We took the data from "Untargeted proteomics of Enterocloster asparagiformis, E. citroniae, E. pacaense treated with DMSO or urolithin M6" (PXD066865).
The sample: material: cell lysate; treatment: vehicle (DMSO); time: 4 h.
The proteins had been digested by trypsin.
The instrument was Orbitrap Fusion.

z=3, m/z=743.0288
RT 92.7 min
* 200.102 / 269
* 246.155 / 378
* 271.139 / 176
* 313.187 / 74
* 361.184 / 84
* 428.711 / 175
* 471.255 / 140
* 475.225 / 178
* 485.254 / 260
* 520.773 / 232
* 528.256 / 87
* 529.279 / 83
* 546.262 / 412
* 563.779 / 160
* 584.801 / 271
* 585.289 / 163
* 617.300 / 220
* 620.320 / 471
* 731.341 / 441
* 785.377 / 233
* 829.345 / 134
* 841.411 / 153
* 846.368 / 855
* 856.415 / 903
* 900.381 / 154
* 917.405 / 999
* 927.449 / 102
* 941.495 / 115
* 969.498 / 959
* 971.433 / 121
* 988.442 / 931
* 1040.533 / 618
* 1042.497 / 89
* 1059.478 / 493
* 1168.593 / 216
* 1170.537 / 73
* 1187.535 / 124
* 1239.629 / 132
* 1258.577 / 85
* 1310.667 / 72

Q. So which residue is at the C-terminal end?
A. It is arginine (R).

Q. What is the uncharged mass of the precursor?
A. 2226.065 Da. Working: subtract the proton mass 1.00728 from the m/z, then multiply by 3.

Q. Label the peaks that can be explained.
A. [(200.102, "AQ internal"), (246.155, "y2+"), (271.139, "AQA internal"), (313.187, "IAQ internal"), (361.184, "y3+"), (428.711, "b8++"), (475.225, "y4+"), (485.254, "b9++"), (520.773, "b10++"), (528.256, "y5-H2O+"), (546.262, "y5+"), (584.801, "b11++"), (617.300, "y6+"), (620.320, "b12++"), (731.341, "y7+"), (785.377, "b7+"), (829.345, "y8-NH3+"), (841.411, "b17++"), (846.368, "y8+"), (856.415, "b8+"), (900.381, "y9-NH3+"), (917.405, "y9+"), (969.498, "b9+"), (988.442, "y10+"), (1040.533, "b10+"), (1059.478, "y11+"), (1168.593, "b11+"), (1187.535, "y12+"), (1239.629, "b12+"), (1258.577, "y13+"), (1310.667, "b13+")]

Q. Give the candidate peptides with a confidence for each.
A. AEAERDIAIAQAAADNAANDAR
Est. probability: 0.99

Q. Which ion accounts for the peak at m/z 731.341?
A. m/z 731.341, ion y7+, the last 7 residues (NAANDAR), charge 1+.

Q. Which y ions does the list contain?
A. y2, y3, y4, y5, y6, y7, y8, y9, y10, y11, y12 and y13.

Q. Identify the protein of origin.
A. Flotillin (ABID13_003484, A0ABV2G0M6, Enterocloster citroniae), residues 206 to 227 (other genes whose proteins hold it: 3).

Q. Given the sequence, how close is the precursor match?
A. With a calculated m/z of 743.0281, the error comes to +0.9 ppm.